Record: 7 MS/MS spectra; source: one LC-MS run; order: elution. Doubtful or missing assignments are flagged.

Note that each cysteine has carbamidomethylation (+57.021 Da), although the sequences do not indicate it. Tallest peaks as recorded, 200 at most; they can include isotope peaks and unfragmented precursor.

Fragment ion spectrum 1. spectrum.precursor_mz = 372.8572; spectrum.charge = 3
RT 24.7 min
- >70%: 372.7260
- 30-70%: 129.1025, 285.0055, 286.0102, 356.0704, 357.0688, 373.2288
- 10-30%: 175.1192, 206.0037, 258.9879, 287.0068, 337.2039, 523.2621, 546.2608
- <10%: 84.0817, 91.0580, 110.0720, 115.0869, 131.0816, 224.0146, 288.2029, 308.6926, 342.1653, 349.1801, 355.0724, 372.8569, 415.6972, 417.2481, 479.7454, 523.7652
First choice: ASKFHGQADR [confident, 99%]
Mods: none
Chemical formula: C47H73N17O15
Theoretical neutral mass: 1115.5472 Da
Organism: Pseudomonas putida
Precursor neutral mass: 1115.550 Da
Fragment matches: 84.08: K-NH3 immonium, 110.07: H immonium, 131.08: a2, 175.12: y1, 342.17: y6++, 372.86: p+++, 415.70: y7++, 479.75: y8++, 523.26: y9++, 523.77: y9++ M+1, 546.26: y5

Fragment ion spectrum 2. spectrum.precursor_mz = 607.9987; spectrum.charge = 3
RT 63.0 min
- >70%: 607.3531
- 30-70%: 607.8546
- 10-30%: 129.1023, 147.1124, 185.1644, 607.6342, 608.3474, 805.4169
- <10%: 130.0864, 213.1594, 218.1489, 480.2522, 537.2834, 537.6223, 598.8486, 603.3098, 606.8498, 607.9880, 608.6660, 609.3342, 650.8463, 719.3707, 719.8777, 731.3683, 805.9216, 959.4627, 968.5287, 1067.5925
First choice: LVTAHAAAKDIQAENAAK [fairly confident, 90%]
Mods: none
Chemical formula: C78H132N24O26
Theoretical neutral mass: 1820.9745 Da
Organism: Pseudomonas putida
Precursor neutral mass: 1820.974 Da
Fragment matches: 129.10: y1-H2O, 130.09: y1-NH3, 147.11: y1, 185.16: a2, 213.16: b2, 218.15: y2, 537.28: y16+++, 537.62: y16+++ M+1, 603.31: y6, 650.85: y13++, 719.37: y14++, 719.88: y14++ M+1, 731.37: y7, 805.42: y16++, 805.92: y16++ M+1

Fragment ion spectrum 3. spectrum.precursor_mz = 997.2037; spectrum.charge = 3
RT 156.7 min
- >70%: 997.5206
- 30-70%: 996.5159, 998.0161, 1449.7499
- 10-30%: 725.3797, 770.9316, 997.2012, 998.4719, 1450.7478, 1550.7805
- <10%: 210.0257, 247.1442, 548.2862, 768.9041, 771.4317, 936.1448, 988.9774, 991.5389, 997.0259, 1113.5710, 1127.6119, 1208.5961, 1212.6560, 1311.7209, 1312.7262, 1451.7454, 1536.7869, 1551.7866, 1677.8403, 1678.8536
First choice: AIIGKEEGDTVVVKTPSGTVEYEIVEVK [tentative, 60%]; or none of these [tentative, 40%]
Precursor neutral mass: 2988.589 Da
Fragment matches: 548.29: b11-H2O++, 725.38: y13++, 770.93: b15++, 771.43: b15++ M+1, 991.54: b20++, 997.20: p+++, 1113.57: b11, 1212.66: b12, 1311.72: b13, 1312.73: b13 M+1, 1449.75: y13, 1450.75: y13 M+1, 1451.75: y13 M+2, 1550.78: y14, 1551.79: y14 M+1

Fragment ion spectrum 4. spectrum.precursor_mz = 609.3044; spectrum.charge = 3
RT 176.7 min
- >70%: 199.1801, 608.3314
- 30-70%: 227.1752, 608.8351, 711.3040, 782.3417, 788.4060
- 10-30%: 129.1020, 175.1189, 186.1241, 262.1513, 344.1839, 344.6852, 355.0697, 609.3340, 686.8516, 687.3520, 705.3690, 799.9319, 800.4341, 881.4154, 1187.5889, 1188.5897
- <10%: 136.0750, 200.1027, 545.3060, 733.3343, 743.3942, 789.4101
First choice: AQAYPAMLVVAGYNDSR [fairly confident, 90%]
Mods: none
Chemical formula: C80H124N22O25S
Theoretical neutral mass: 1824.8829 Da
Organism: Pseudomonas putida
Precursor neutral mass: 1824.891 Da
Fragment matches: 136.08: Y immonium, 175.12: y1, 200.10: b2, 262.15: y2, 711.30: y6, 733.33: b7, 782.34: y7, 881.42: y8

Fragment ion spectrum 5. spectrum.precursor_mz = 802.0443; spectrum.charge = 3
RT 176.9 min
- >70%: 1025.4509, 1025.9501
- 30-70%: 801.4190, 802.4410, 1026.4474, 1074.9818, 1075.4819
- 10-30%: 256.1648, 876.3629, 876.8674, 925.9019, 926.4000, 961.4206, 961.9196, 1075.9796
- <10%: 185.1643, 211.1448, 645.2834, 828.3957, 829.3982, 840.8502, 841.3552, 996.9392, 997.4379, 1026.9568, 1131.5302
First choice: AAIVGAAVAFEDREYFEETCR [fairly confident, 90%]
Mods: only the fixed ones
Chemical formula: C105H158N28O35S
Theoretical neutral mass: 2403.1165 Da
Organism: Pseudomonas putida
Precursor neutral mass: 2403.111 Da
Fragment matches: 256.16: b3, 645.28: y9++, 840.85: y12++, 841.36: y12++ M+1, 876.36: y13++, 876.87: y13++ M+1, 925.90: y14++, 926.40: y14++ M+1, 961.42: y15++, 961.92: y15++ M+1, 996.94: y16++, 997.44: y16++ M+1, 1025.45: y17++, 1025.95: y17++ M+1, 1026.45: y17++ M+2, 1026.96: y17++ M+3, 1074.98: y18++, 1075.48: y18++ M+1, 1075.98: y18++ M+2, 1131.53: y19++

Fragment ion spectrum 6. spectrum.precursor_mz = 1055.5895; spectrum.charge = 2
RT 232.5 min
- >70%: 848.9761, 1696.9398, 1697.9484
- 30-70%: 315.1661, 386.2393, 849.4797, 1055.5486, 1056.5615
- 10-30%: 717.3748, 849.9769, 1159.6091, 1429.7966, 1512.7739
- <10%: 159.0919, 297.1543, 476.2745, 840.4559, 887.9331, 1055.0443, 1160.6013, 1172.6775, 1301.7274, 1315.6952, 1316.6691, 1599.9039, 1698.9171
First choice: LSNVPGIQEVNSIVALSEIK [fairly confident, 90%]
Mods: none
Chemical formula: C93H160N24O31
Theoretical neutral mass: 2109.1681 Da
Organism: Pseudomonas putida
Precursor neutral mass: 2109.164 Da
Fragment matches: 297.15: b3-H2O, 315.17: b3, 476.27: y4, 840.46: y16-NH3++, 848.98: y16++, 849.48: y16++ M+1, 849.98: y16++ M+2, 1172.68: y11, 1301.73: y12, 1429.80: y13, 1599.90: y15, 1696.94: y16, 1697.95: y16 M+1

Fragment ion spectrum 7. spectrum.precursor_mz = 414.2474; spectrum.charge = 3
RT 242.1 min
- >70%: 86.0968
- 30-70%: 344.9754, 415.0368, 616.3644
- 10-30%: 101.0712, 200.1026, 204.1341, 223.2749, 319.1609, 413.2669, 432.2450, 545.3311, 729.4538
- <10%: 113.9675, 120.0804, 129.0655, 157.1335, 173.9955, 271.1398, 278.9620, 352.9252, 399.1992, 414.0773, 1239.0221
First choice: GAAQALLALLDGK [confident, 99%]
Mods: none
Chemical formula: C55H97N15O17
Theoretical neutral mass: 1239.7187 Da
Organism: Pseudomonas putida
Precursor neutral mass: 1239.720 Da
Fragment matches: 86.10: L/I immonium, 101.07: a2, 129.07: b2, 200.10: b3, 204.13: y2, 271.14: internal AAQ, 319.16: y3, 399.20: b5, 432.25: y4, 545.33: y5, 616.36: y6, 729.45: y7

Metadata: Taxonomy: Pseudomonas putida KT2440. Experimental condition: strain: PaW85 (KT2440 isogenic); material: whole cells; genotype: truA deletion; medium: M9 glucose + casamino acids; time: mid-log phase. Digestion of the proteins employed trypsin. Spectra were acquired on LTQ Orbitrap XL.